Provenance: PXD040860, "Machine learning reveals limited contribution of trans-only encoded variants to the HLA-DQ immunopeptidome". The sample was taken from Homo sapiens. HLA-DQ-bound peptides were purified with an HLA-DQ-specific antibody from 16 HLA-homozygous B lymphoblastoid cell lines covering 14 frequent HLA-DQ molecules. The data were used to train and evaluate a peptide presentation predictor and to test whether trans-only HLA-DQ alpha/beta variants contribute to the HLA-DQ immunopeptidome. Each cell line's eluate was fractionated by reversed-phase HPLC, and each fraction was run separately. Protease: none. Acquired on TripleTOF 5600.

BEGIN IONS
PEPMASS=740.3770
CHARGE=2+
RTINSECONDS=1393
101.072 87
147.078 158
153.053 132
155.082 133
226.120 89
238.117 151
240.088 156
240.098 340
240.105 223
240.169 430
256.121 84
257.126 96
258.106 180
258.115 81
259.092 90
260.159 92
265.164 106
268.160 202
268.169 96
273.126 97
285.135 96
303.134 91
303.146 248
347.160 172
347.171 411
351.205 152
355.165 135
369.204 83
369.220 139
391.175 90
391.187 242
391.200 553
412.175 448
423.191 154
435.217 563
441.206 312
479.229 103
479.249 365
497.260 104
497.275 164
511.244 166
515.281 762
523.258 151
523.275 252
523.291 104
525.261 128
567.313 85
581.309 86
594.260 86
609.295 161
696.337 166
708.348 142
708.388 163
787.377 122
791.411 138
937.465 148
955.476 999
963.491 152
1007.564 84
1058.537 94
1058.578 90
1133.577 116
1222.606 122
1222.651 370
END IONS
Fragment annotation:
955.476	y(11)
515.281	y(5)
412.175	b(4)
1222.651	y(14)
240.098	b(2)-H2O
441.206	int(PASGGA)
258.106	b(2)
497.275	y(5)-H2O
147.078	y(1)
937.465	y(11)-H2O
355.165	b(3)
525.261	b(5)
1133.577	b(13)
260.159	y(2)
226.120	int(GAP)
101.072	immonium Q
Interpretation: [Acetyl]-SQPGIPASGGAPASLQ
Certainty: very high
Alternative assignments: -
Mods: acetylation on the N-terminus
Formula: C63H102N18O23
Monoisotopic mass: 1478.7365 Da
Explained intensity: 36%
Bond coverage: 8 of 15
Protein: Protein transport protein Sec24A (SEC24A, O95486)
Residues: 2-17
Precursor neutral mass: 1478.739 Da